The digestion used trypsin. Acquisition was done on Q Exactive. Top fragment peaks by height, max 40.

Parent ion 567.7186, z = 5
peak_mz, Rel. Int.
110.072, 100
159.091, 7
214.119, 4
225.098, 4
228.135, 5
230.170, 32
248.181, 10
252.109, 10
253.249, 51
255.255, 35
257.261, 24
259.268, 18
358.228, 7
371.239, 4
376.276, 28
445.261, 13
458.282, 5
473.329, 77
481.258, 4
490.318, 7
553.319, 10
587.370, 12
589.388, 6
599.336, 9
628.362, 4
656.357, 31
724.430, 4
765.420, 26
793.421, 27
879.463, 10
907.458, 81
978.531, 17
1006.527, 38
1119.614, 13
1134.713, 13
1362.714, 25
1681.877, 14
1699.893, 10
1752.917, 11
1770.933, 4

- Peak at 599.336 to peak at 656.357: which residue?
  Gap: 57.021 | Match: glycine (G) | Residue mass: 57.021

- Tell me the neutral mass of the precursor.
  2833.557 Da; that is (m/z − 1.00728) times 5.

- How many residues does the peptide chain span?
  22 amino acid residues.

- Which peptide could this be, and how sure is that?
  (tmt)-QSPGGHNVIWGLHSALNIHNPK(tmt) (0.99)

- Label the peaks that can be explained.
  110.072 = imm H, 159.091 = imm W, 214.119 = int(NV), 225.098 = int(HS), 228.135 = int(LN), 230.170 = tag ion, 252.109 = int(HN), 358.228 = b1, 376.276 = y1, 445.261 = b2, 473.329 = y2, 587.370 = y3, 599.336 = b4, 628.362 = a5, 656.357 = b5, 724.430 = y4, 765.420 = a6, 793.421 = b6, 879.463 = a7, 907.458 = b7, 978.531 = a8, 1006.527 = b8, 1119.614 = b9, 1362.714 = b11, 1681.877 = b14-H2O, 1699.893 = b14, 1752.917 = b15-H2O, 1770.933 = b15

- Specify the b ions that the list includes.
  b1, b2, b4, b5, b6, b7, b8, b9, b11, b14 and b15.

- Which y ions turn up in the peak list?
  y1, y2, y3 and y4.